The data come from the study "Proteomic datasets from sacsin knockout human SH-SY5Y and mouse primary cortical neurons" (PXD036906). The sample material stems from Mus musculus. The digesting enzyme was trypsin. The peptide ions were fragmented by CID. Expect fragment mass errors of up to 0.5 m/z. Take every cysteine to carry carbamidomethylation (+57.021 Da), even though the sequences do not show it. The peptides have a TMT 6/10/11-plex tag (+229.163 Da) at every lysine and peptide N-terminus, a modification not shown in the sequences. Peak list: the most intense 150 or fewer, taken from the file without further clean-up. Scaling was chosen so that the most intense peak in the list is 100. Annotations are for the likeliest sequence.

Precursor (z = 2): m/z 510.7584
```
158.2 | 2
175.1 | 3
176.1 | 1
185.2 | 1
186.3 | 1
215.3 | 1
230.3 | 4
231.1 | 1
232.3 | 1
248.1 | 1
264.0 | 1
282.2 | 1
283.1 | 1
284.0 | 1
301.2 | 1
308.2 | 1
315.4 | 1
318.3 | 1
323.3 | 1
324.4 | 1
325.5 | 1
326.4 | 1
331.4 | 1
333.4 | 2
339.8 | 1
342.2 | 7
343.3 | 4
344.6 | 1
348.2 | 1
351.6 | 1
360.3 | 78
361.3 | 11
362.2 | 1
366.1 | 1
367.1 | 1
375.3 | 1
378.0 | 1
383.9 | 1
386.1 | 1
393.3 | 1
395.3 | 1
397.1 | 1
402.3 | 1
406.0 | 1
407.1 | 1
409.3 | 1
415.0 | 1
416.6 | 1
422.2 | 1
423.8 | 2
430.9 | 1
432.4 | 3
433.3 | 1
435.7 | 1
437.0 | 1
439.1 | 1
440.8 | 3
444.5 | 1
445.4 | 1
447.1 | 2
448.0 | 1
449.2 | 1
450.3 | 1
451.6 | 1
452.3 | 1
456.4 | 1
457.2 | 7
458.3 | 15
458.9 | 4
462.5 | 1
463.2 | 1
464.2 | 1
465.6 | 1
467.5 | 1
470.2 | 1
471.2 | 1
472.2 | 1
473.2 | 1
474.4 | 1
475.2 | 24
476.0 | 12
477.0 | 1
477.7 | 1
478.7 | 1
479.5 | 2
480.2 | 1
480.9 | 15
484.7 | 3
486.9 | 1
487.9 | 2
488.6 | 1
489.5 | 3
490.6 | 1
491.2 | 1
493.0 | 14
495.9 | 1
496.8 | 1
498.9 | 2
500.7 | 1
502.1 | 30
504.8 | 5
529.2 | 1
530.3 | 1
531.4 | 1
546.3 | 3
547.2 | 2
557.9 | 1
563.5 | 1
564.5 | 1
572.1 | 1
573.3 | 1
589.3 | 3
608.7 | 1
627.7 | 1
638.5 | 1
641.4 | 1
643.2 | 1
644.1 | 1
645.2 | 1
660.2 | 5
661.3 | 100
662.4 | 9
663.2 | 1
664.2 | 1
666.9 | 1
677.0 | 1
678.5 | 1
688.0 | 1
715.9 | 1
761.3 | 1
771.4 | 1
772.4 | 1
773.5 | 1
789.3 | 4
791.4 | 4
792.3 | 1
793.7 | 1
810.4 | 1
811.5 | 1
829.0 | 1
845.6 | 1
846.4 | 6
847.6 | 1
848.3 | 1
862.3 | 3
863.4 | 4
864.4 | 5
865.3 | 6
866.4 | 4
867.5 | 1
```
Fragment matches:
* 158.2 = y_1-NH3
* 175.1 = y_1
* 342.2 = y_3-H2O
* 360.3 = y_3
* 432.4 = b_2
* 433.3 = b_2 isotope
* 457.2 = y_4-H2O
* 458.3 = y_4-NH3
* 475.2 = y_4
* 546.3 = b_3
* 589.3 = y_5
* 660.2 = y_6
* 661.3 = b_4
* 662.4 = b_4 isotope
* 789.3 = b_5
* 846.4 = b_6
Putative peptide: MANDQGR (99%)
Mods: only the fixed ones | Calculated mass: 1019.5021 Da | Precursor error: +0.1 ppm | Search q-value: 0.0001 | Protein's organism: Mus musculus | Precursor neutral mass: 1019.502 Da